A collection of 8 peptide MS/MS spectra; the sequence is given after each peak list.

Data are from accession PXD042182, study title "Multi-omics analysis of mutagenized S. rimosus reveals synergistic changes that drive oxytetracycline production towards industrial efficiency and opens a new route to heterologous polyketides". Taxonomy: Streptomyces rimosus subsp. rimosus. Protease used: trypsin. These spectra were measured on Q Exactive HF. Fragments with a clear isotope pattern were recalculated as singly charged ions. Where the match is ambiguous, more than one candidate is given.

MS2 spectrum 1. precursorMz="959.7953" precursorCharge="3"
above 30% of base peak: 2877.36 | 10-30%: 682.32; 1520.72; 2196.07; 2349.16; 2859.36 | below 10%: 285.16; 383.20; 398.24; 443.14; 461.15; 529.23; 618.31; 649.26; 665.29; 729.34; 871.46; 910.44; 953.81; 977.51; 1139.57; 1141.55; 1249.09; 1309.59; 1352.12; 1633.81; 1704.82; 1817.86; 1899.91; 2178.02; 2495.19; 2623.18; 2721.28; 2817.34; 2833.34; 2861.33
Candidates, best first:
  RPEPSDVRPATGYFYSPTVLDGC(cam)HR (90%)
Mods: carbamidomethylation on C23; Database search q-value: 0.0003
Labelled peaks: 529.23: y4, 1141.55: y10, 2196.07: y19, 2495.19: y22, 2721.28: y24, 383.20: b3, 682.32: b6, 2349.16: b21, 1352.12: b24++, 665.29: b6-NH3

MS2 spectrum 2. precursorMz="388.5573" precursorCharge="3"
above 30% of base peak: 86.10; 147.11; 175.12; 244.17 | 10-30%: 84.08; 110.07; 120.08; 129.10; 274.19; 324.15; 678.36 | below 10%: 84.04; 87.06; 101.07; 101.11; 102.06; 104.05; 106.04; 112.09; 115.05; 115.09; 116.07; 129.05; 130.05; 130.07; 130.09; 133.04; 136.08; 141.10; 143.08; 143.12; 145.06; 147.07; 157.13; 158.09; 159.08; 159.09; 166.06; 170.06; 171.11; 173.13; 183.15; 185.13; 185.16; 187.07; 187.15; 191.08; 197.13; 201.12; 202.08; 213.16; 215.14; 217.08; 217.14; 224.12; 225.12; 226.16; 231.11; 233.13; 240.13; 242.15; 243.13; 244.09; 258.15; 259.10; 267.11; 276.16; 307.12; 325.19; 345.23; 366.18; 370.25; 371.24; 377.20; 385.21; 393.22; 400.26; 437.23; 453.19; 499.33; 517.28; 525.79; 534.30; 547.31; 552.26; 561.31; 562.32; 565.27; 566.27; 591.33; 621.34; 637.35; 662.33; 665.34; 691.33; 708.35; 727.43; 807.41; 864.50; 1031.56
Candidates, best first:
  IWHEVVGVPK (99%)
Mods: none; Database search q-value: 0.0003
Labelled peaks: 147.11: y1, 244.17: y2, 400.26: y4, 499.33: y5, 727.43: y7, 864.50: y8, 525.79: y9++, 437.23: b3, 566.27: b4, 665.34: b5, 129.10: y1-H2O, 130.09: y1-NH3, 226.16: y2-H2O, 517.28: y9-NH3++, 637.35: a5, 197.13: VP internal, 267.11: HE internal, 324.15: WH internal, 366.18: HEV internal, 385.21: EVVG internal, 453.19: WHE internal, 552.26: WHEV internal, 84.04: immonium E-H2O, 84.08: immonium K-NH3, 86.10: immonium L/I, 101.11: immonium K, 102.06: immonium E, 110.07: immonium H, 159.09: immonium W

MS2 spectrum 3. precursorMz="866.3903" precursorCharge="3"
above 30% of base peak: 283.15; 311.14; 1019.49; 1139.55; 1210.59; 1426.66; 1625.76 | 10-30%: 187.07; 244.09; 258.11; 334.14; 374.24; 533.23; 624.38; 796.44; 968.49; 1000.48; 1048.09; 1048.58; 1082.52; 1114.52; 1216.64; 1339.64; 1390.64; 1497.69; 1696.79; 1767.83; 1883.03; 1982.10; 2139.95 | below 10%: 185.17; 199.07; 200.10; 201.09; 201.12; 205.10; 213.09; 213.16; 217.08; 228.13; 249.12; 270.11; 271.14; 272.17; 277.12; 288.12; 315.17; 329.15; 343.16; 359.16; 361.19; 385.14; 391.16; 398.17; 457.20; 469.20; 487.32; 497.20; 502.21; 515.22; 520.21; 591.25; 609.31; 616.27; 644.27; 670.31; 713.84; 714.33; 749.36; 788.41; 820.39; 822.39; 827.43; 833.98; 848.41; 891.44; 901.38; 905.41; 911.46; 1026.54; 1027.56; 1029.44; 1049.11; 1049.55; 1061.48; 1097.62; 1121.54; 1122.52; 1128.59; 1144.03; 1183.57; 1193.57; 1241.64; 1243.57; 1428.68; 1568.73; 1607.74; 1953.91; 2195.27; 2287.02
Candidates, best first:
  FYFGEGEAAGAASEAGNGDGDHLGGLK (99%)
Mods: none; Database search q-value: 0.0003
Labelled peaks: 374.24: y4, 487.32: y5, 624.38: y6, 796.44: y8, 911.46: y9, 968.49: y10, 1082.52: y11, 1139.55: y12, 1210.59: y13, 1339.64: y14, 670.31: y14++, 1426.66: y15, 713.84: y15++, 1497.69: y16, 749.36: y16++, 1568.73: y17, 1625.76: y18, 1696.79: y19, 1767.83: y20, 1953.91: y22, 2139.95: y24, 2287.02: y25, 1144.03: y25++, 311.14: b2, 515.22: b4, 644.27: b5, 901.38: b8, 1029.44: b10, 1121.54: y12-H2O, 1122.52: y12-NH3, 1193.57: y13-NH3, 1607.74: y18-H2O, 1061.48: y24-H2O++, 283.15: a2, 616.27: a5, 187.07: GE internal, 199.07: SE-H2O internal, 200.10: AAG internal, 201.09: EA internal, 205.10: FG internal, 217.08: SE internal, 228.13: LGG internal, 244.09: GEG internal, 258.11: GEA internal, 271.14: AAGA internal, 329.15: GEAA internal, 334.14: FGE internal, 359.16: AASE internal, 391.16: FGEG internal, 497.20: YFGE internal

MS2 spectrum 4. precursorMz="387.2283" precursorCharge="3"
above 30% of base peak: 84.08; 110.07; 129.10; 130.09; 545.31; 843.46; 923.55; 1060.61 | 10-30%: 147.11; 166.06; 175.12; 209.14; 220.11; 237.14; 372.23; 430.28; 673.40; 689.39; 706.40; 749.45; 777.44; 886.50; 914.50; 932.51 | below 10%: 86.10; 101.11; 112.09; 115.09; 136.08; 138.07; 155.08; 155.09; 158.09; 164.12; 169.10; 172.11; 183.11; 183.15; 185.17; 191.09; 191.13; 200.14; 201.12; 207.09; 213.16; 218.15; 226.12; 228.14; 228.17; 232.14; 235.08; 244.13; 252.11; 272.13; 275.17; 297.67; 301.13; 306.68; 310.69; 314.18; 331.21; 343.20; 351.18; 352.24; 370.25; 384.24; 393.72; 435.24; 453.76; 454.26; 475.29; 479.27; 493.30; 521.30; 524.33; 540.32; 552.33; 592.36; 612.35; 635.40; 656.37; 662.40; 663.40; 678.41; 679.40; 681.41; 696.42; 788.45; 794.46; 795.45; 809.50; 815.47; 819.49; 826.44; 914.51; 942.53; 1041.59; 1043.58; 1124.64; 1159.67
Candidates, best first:
  VHNLRPAPGAK (99%)
Mods: none; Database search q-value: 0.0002
Labelled peaks: 147.11: y1, 218.15: y2, 275.17: y3, 372.23: y4, 540.32: y6, 696.42: y7, 809.50: y8, 923.55: y9, 1060.61: y10, 237.14: b2, 351.18: b3, 310.69: b5++, 788.45: b7, 942.53: b9, 129.10: y1-H2O, 130.09: y1-NH3, 200.14: y2-H2O, 201.12: y2-NH3, 679.40: y7-NH3, 453.76: y9-NH3++, 1043.58: y10-NH3, 209.14: a2, 1159.67: parent, 226.12: APG internal, 384.24: NLR internal, 521.30: HNLR internal, 84.08: immonium K-NH3, 86.10: immonium L/I, 101.11: immonium K, 110.07: immonium H, 112.09: immonium R-NH3

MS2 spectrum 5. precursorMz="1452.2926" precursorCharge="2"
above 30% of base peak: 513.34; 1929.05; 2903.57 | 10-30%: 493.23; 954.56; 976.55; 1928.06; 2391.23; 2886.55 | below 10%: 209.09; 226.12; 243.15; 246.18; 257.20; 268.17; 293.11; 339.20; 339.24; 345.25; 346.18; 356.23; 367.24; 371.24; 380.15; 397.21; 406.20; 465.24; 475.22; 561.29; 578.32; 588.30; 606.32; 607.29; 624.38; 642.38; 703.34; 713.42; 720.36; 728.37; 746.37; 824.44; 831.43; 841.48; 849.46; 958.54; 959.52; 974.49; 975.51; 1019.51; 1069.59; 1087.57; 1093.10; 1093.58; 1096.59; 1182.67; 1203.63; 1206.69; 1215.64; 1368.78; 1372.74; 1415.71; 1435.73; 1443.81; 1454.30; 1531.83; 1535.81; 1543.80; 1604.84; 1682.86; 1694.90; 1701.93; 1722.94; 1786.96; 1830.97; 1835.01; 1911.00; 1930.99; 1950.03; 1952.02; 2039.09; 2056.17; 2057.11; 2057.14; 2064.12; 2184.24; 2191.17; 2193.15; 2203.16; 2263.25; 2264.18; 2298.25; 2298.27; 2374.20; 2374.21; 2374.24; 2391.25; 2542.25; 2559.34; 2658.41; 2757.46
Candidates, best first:
  LSYEINKKPEGIYSVIDLQAEPAVVK (99%)
Mods: none; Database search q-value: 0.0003
Labelled peaks: 246.18: y2, 345.25: y3, 513.34: y5, 642.38: y6, 713.42: y7, 841.48: y8, 954.56: y9, 1069.59: y10, 1182.67: y11, 1368.78: y13, 1531.83: y14, 1701.93: y16, 1830.97: y17, 1928.06: y18, 2184.24: y20, 2298.27: y21, 493.23: b4, 606.32: b5, 720.36: b6, 976.55: b8, 1372.74: b12, 1535.81: b13, 1835.01: b16, 1950.03: b17, 975.51: b17++, 2191.17: b19, 2391.25: b21, 2559.34: b23, 2658.41: b24, 2757.46: b25, 624.38: y6-H2O, 824.44: y8-NH3, 1911.00: y18-NH3, 2039.09: y19-NH3, 346.18: b3-H2O, 475.22: b4-H2O, 588.30: b5-H2O, 703.34: b6-NH3, 831.43: b7-NH3, 958.54: b8-H2O, 959.52: b8-NH3, 1604.84: b14-H2O, 1087.57: b19-NH3++, 2374.21: b21-NH3, 465.24: a4, 578.32: a5, 2903.57: parent, 243.15: NK internal, 257.20: KK internal, 268.17: PAV internal, 293.11: YE internal, 356.23: INK internal, 367.24: PAVV internal, 371.24: NKK internal, 380.15: SYE internal, 397.21: PEGI internal, 406.20: YEI internal, 1929.05: y18 13C

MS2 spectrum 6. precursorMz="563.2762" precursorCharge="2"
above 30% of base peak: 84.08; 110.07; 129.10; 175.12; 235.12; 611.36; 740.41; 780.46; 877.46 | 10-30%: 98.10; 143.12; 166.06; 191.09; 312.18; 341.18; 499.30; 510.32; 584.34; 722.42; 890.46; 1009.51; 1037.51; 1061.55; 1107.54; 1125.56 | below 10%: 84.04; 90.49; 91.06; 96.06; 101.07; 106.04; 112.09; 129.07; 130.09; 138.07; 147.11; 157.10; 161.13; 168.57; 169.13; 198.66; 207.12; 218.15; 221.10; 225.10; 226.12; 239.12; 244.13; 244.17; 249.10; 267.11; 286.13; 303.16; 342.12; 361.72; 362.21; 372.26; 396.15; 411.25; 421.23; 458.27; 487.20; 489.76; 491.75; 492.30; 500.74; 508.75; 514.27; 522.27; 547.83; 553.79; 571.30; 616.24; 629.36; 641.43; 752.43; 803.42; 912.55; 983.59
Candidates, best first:
  M(ox)THETVVHR (99%)
Mods: oxidation on M1; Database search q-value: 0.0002
Labelled peaks: 175.12: y1, 312.18: y2, 411.25: y3, 510.32: y4, 611.36: y5, 740.41: y6, 877.46: y7, 489.76: y8++, 616.24: b5, 492.30: y4-H2O, 221.10: a2, 1125.56: parent, 84.04: immonium E-H2O, 110.07: immonium H, 112.09: immonium R-NH3

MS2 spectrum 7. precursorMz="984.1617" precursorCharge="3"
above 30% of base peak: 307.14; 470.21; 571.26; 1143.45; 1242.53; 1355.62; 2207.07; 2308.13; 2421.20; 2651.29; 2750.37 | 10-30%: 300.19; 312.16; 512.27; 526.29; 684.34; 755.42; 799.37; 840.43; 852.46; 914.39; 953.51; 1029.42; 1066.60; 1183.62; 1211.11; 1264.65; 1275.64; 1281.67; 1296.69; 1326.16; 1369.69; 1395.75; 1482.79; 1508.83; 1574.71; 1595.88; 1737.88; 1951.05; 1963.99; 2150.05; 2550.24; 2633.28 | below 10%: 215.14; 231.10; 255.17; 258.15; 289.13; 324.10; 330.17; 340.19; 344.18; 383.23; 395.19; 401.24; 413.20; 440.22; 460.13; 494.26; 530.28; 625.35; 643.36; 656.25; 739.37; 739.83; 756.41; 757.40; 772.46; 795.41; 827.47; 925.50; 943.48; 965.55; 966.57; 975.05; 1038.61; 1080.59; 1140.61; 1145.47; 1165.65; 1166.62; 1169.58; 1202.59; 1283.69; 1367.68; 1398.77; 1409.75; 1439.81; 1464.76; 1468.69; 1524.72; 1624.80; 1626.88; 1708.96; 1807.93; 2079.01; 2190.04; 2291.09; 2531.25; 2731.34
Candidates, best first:
  TVVTELTGADRPELILVNDDDLTYC(cam)K (99%)
Mods: carbamidomethylation on C25; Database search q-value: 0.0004
Labelled peaks: 307.14: y2, 470.21: y3, 571.26: y4, 684.34: y5, 799.37: y6, 914.39: y7, 1029.42: y8, 1143.45: y9, 1242.53: y10, 1355.62: y11, 1468.69: y12, 1963.99: y16, 2079.01: y17, 2150.05: y18, 2207.07: y19, 2308.13: y20, 2421.20: y21, 1211.11: y21++, 2550.24: y22, 1275.64: y22++, 2651.29: y23, 1326.16: y23++, 2750.37: y24, 300.19: b3, 401.24: b4, 530.28: b5, 643.36: b6, 1369.69: b13, 1482.79: b14, 1595.88: b15, 1708.96: b16, 289.13: y2-H2O, 2190.04: y19-NH3, 2291.09: y20-NH3, 1202.59: y21-NH3++, 2633.28: y23-H2O, 383.23: b4-H2O, 512.27: b5-H2O, 625.35: b6-H2O, 1464.76: b14-H2O, 215.14: LT internal, 231.10: TE internal, 312.16: VTE-H2O internal, 324.10: YC(cam) internal, 330.17: VTE internal, 340.19: PEL internal, 344.18: TEL internal, 460.13: NDDD internal

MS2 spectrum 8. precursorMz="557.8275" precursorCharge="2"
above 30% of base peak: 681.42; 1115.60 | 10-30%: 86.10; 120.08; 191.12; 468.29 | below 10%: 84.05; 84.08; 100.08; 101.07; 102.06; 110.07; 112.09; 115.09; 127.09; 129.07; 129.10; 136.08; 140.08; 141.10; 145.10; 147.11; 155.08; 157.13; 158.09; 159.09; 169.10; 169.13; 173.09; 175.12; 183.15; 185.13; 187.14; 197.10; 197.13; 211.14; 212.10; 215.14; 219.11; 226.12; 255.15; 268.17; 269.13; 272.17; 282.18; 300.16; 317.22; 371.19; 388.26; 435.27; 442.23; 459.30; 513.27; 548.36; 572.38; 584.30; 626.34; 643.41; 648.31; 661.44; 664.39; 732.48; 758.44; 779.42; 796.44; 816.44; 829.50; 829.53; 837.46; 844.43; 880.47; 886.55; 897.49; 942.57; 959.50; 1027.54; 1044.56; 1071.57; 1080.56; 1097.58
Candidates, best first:
  ATLADALAAAVK (90%)
Mods: none; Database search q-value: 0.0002
Labelled peaks: 147.11: y1, 317.22: y3, 388.26: y4, 459.30: y5, 572.38: y6, 643.41: y7, 758.44: y8, 942.57: y10, 173.09: b2, 129.10: y1-H2O, 155.08: b2-H2O, 268.17: b3-H2O, 145.10: a2, 84.08: immonium K-NH3, 86.10: immonium L/I